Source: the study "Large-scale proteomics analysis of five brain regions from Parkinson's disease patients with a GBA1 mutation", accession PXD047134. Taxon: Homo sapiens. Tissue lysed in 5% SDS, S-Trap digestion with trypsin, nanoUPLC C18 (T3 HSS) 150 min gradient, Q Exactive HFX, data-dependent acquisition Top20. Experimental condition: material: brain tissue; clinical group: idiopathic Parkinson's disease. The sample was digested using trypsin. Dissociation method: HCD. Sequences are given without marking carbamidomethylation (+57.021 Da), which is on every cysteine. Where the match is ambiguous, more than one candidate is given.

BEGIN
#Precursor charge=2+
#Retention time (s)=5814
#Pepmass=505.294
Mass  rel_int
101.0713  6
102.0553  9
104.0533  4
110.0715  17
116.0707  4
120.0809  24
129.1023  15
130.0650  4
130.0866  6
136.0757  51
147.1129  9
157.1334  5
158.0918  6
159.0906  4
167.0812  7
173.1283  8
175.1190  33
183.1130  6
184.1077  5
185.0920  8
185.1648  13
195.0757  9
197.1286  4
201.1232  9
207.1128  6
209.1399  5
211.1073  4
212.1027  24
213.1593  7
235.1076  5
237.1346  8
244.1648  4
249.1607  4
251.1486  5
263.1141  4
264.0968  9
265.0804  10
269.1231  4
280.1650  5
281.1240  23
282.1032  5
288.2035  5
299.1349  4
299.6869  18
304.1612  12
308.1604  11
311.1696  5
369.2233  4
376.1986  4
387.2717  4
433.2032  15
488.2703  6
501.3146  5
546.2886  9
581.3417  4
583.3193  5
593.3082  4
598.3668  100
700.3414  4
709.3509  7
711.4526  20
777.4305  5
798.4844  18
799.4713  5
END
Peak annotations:
  175.1190 y1 +R
  288.2035 y2 +L
  387.2717 y3 +V
  501.3146 y4 +N
  598.3668 y5 +P
  299.6869 y5 2+
  711.4526 y6 +I
  798.4844 y7 +S
  212.1027 b2 +NP
  299.1349 b3 +S
  158.0918 y1-NH3
  581.3417 y5-NH3
  195.0757 b2-NH3
  281.1240 b3-H2O
  184.1077 a2
  167.0812 int. PS-H2O
  173.1283 int. SI-CO
  183.1130 int. SI-H2O
  185.0920 int. PS
  185.1648 int. VL-CO
  201.1232 int. SI
  213.1593 int. VL
  311.1696 int. PNV
Proposed peptide: NPSIPNVLR (0.99)
PTMs: none; Elemental formula: C44H76N14O13; Share of listed intensity explained: 51%; Organism: Homo sapiens; Neutral mass: 1008.573 Da; Order not fixed by the main ion series: N1-P2